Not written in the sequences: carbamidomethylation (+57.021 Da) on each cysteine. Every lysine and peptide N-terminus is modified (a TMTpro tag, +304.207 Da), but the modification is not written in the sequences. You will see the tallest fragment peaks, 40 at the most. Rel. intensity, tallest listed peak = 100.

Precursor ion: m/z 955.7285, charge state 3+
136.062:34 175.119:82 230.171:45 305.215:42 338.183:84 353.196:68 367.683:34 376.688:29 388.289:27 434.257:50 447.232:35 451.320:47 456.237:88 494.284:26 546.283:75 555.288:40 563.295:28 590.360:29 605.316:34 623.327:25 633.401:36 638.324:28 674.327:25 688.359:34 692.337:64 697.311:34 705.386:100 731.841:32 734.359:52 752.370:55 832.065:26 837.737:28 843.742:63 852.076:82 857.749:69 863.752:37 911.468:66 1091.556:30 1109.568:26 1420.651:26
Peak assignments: 175.119 y1; 305.215 whole tag; 338.183 y2; 353.196 b3++; 367.683 y5-H2O++; 376.688 y5++; 434.257 b1; 456.237 b5-H3PO4++; 494.284 y3; 555.288 b7-H3PO4++; 590.360 b2; 605.316 y4-H2O; 623.327 y4; 688.359 b3-NH3; 705.386 b3; 734.359 y5-H2O; 752.370 y5; 911.468 b5-H3PO4; 1109.568 b7-H3PO4
Possible sequences:
1) ERDHS(+79.97)PTPS(+79.97)VFNS(+79.97)DEERYR (prob. 0.55)
2) ERDHS(+79.97)PT(+79.97)PS(+79.97)VFNSDEERYR (prob. 0.20)
3) ERDHS(+79.97)PT(+79.97)PSVFNS(+79.97)DEERYR (prob. 0.15)
Protein match: Pre-mRNA 3'-end-processing factor FIP1 (Fip1l1, Q9D824)
Organism: Mus musculus

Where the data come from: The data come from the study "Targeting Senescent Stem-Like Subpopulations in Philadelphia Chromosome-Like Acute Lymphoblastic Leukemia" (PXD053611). Sample source (organism): Mus musculus. Sample details: run type: fraction series; material: leukemia cells from xenograft; health: CRLF2-rearranged Ph-like B-cell acute lymphoblastic leukemia; treatment: ruxolitinib in vivo; extract: TiO2 phosphopeptide enrichment; mixed channels: ruxolitinib 0, 3, 7, 28, 56 days in two xenograft models; fraction: 4. The digest was prepared with trypsin. Setup: Q Exactive HF, HCD.